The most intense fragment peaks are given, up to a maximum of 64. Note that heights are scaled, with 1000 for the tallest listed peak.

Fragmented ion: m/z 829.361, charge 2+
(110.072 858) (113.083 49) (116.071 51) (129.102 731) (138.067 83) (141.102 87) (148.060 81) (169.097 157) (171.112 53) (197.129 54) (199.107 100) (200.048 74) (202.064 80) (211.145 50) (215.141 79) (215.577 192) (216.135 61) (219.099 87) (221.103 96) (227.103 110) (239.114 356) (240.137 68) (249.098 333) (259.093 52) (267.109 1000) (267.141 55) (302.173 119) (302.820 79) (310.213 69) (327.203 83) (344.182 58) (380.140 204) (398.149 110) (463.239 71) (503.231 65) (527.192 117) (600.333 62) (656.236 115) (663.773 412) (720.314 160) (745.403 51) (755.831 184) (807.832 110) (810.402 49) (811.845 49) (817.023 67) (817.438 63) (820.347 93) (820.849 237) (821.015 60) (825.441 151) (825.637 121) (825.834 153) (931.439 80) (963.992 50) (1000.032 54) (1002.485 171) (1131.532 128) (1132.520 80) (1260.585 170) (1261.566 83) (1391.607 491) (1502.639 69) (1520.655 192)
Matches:
#1 HEMEEAQERADIAE (confidence 99%)
Modifications: none | Molecular formula: C66H104N20O28S | Bond coverage: 9 of 13 | Residues whose order the peaks leave open: Q7-D11
Peaks accounted for: 110.072 immonium H | 148.060 y1 | 219.099 y2 | 239.114 a2 | 249.098 b2-H2O | 259.093 internal-EE | 267.109 b2 | 380.140 b3-H2O | 398.149 b3 | 527.192 b4 | 656.236 b5 | 663.773 b11^2 | 720.314 b12^2 | 755.831 b13^2 | 820.347 parent-H2O^2 | 820.849 parent-NH3^2 | 931.439 y8 | 1002.485 y9 | 1131.532 y10 | 1260.585 y11 | 1391.607 y12 | 1502.639 y13-H2O | 1520.655 y13

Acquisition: The biological material was derived from Siniperca chuatsi. Experimental condition: material: fermented fish (Chouguiyu); treatment: spontaneous fermentation; time: 8 days fermentation; extract: peptide extract (0.01 M HCl, ethanol deproteinised). Was there a digestion step? No, the peptides were measured without protease treatment. Fragmentation: HCD; instrument: Q Exactive HF.